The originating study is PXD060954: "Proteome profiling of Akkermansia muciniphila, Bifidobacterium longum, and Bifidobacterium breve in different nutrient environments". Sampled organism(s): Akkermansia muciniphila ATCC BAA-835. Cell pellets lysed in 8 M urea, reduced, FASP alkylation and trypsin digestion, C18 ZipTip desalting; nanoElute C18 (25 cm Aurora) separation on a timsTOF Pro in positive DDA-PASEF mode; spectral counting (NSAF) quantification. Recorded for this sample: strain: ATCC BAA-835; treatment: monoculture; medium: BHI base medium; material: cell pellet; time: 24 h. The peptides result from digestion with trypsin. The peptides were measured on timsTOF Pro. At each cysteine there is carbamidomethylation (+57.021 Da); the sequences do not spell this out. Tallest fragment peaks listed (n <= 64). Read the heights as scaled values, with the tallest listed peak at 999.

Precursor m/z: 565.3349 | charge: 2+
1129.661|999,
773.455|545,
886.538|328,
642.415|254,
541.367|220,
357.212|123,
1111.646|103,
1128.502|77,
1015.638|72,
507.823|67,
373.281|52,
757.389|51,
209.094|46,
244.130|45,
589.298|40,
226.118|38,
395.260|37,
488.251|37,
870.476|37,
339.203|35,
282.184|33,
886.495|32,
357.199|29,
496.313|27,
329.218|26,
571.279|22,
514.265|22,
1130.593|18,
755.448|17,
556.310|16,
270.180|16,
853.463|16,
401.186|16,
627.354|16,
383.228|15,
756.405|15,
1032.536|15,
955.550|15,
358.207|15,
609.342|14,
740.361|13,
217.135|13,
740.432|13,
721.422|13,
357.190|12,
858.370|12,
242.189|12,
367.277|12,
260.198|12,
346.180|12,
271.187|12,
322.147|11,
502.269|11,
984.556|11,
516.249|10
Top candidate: DKLMTPALLK
Match probability: 0.99
Backbone bonds with an ion: 7 of 9
Protein: Uncharacterized protein (Amuc_1213, B2URF3)
Measured neutral mass: 1128.655 Da
Fragment matches:
  1129.661 precursor
  773.455 y7
  886.538 y8
  642.415 y6
  541.367 y5
  357.212 b3
  507.823 y9^2
  373.281 y3
  757.389 b7
  244.130 b2
  589.298 b5
  226.118 b2-18
  488.251 b4
  870.476 b8
  339.203 b3-18
  329.218 a3
  571.279 b5-18
  755.448 y7-18
  401.186 internal-MTPA
  383.228 internal-TPAL
  740.361 b7-17
  260.198 y2
  346.180 internal-LMT
  271.187 y5^2